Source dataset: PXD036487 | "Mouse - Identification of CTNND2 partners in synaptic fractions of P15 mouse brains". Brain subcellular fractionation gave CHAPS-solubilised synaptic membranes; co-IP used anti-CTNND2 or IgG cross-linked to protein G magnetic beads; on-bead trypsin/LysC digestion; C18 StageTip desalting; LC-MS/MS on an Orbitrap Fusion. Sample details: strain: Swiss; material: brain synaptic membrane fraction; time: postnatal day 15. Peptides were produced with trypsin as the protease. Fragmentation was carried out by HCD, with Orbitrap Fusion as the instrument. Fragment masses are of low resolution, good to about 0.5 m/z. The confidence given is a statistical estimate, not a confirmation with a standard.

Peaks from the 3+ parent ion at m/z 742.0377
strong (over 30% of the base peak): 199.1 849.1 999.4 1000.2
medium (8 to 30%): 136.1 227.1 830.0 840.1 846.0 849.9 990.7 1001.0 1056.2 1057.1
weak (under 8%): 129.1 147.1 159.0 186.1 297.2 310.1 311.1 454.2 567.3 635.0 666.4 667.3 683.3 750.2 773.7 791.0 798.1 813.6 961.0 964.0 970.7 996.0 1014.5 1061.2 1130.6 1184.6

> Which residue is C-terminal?
Lysine, written K.

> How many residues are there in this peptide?
19 residues.

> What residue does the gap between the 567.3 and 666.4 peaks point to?
Peak-to-peak difference 99.1; matches valine (V), residue mass 99.1.

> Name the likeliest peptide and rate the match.
ILGEDPRWQDSNFVLGSYK
Confidence: high

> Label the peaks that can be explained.
129.1 y1-H2O
136.1 immonium Y
147.1 y1
159.0 immonium W
199.1 y3++ or a2
227.1 b2
310.1 y2
454.2 y4
567.3 y5
666.4 y6
813.6 y7
840.1 y14-H2O++
849.1 y14++
990.7 y17-H2O++
999.4 y17++
1014.5 y9
1056.2 y18++

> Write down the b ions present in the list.
b2.

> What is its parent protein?
Putative E3 ubiquitin-protein ligase UNKL (Unkl, Q5FWH2), residues 191 to 209.